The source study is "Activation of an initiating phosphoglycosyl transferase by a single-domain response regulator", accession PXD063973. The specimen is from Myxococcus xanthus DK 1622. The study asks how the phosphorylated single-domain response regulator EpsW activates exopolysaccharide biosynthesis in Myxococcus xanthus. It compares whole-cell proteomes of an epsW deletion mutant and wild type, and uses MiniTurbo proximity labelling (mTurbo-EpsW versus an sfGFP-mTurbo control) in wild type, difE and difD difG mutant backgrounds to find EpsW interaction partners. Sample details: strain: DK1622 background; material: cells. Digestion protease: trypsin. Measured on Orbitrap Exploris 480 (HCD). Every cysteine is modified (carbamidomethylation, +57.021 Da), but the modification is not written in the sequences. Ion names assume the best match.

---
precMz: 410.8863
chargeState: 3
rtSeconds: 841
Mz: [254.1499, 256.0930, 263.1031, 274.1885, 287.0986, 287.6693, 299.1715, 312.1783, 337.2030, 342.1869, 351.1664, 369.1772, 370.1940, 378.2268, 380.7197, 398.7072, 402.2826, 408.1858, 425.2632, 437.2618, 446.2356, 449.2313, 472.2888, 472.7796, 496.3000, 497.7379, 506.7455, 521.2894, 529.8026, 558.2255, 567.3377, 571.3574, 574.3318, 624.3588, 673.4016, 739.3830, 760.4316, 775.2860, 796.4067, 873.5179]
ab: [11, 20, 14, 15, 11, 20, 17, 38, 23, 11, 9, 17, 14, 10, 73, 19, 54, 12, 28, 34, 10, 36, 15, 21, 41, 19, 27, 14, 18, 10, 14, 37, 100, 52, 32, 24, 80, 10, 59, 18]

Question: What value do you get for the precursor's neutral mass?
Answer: Computed: 1229.637 Da. Method: (m/z − 1.00728) × 3.

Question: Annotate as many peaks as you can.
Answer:
mz,ion
402.28,y3 +VRK
574.33,y5 +GD
287.67,y5 2+
673.40,y6 +V
337.20,y6 2+
760.43,y7 +S
380.72,y7 2+
873.52,y8 +L
437.26,y8 2+
472.78,y9 2+ +A
529.80,y10 2+ +N
287.10,b3 +GDN
521.29,y10-NH3 2+
299.17,internal-NAL

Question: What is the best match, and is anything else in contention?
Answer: GDNALSVGDVRK
Probability: 0.99
Likely also present: AFDTGDGAALHR, 3+, precursor 410.87. Ions: y2 312.18, y3 425.26, y4 496.30, y5 567.34, y6 624.36, y7 739.38, y8 796.41